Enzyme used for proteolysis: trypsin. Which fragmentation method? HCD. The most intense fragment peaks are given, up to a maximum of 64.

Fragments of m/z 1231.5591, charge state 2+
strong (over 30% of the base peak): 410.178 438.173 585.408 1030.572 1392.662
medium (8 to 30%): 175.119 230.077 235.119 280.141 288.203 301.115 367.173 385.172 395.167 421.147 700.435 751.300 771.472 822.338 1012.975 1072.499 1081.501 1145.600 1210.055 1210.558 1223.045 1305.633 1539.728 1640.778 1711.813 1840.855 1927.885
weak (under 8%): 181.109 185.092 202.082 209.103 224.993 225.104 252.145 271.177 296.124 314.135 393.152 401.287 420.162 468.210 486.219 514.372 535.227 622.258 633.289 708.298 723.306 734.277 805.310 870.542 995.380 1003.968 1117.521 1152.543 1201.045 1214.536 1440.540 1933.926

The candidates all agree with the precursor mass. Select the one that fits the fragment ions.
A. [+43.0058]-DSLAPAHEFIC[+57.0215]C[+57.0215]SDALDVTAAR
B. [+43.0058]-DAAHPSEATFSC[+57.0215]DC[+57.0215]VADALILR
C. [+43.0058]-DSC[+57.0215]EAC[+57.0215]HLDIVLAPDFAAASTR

Option B.

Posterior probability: 0.99
Ion assignments: 175.119 (y1), 288.203 (y2), 401.287 (y3), 514.372 (y4), 585.408 (y5), 700.435 (y6), 771.472 (y7), 870.542 (y8), 1030.572 (y9), 1145.600 (y10), 1305.633 (y11), 1392.662 (y12), 1539.728 (y13), 1640.778 (y14), 1711.813 (y15), 1840.855 (y16), 1927.885 (y17), 1012.975 (y18²⁺), 1081.501 (y19²⁺), 1152.543 (y21²⁺), 230.077 (b2), 301.115 (b3), 438.173 (b4), 535.227 (b5), 622.258 (b6), 751.300 (b7), 822.338 (b8), 271.177 (y2-NH3), 1003.968 (y18-H2O²⁺), 1072.499 (y19-H2O²⁺), 420.162 (b4-H2O), 202.082 (a2), 410.178 (a4), 723.306 (a7), 1223.045 (p-NH3²⁺), 181.109 (AH-CO internal), 185.092 (PS internal), 209.103 (AH internal), 235.119 (HP internal), 280.141 (AAH internal), 296.124 (PSE-H2O internal), 314.135 (PSE internal), 385.172 (PSEA internal), 486.219 (PSEAT internal), 633.289 (PSEATF internal)